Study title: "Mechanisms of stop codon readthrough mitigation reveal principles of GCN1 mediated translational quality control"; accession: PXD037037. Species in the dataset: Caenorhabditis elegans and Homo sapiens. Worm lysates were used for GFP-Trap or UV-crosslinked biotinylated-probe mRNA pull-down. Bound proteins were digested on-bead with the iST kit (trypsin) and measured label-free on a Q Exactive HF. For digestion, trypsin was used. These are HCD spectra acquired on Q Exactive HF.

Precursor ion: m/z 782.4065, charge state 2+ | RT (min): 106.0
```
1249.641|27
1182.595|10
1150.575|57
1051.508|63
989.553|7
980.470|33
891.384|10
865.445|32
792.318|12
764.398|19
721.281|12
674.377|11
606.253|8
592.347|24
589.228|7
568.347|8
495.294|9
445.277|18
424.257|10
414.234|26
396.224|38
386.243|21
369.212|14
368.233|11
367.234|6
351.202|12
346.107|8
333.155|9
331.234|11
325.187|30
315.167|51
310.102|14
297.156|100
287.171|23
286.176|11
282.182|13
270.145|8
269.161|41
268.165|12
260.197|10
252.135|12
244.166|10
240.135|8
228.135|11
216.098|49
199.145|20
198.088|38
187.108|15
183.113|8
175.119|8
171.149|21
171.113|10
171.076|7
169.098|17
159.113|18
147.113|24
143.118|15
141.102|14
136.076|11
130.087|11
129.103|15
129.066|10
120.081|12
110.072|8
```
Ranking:
- GASVVVADTGDFNAIK (prob. 99%)
Modifications: none; Formula: C68H110N18O24; Calculated mass: 1562.7940 Da; Precursor error: +2.8 ppm; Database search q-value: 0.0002; Neutral mass: 1562.798 Da
Fragment annotation: 297.156: b4-H2O; 1051.508: y10; 1150.575: y11; 315.167: b4; 216.098: b3; 198.088: b3-H2O; 396.224: b5-H2O; 980.470: y9; 865.445: y8; 1249.641: y12; 414.234: b5; 147.113: y1; 592.347: y5; 287.171: a4; 171.149: internal VV-CO; 386.243: a5; 199.145: internal VV; 764.398: y7; 159.113: internal SV-CO; 445.277: y4; 169.098: internal SV-H2O; 129.103: y1-H2O; 187.108: internal SV; 143.118: internal VA-CO; 268.165: internal SVV-H2O; 120.081: immonium F; 331.234: y3; 286.176: internal SVV; 130.087: y1-NH3; 129.066: b2; 260.197: y2; 171.113: internal VA; 495.294: b6-H2O; 333.155: internal FNA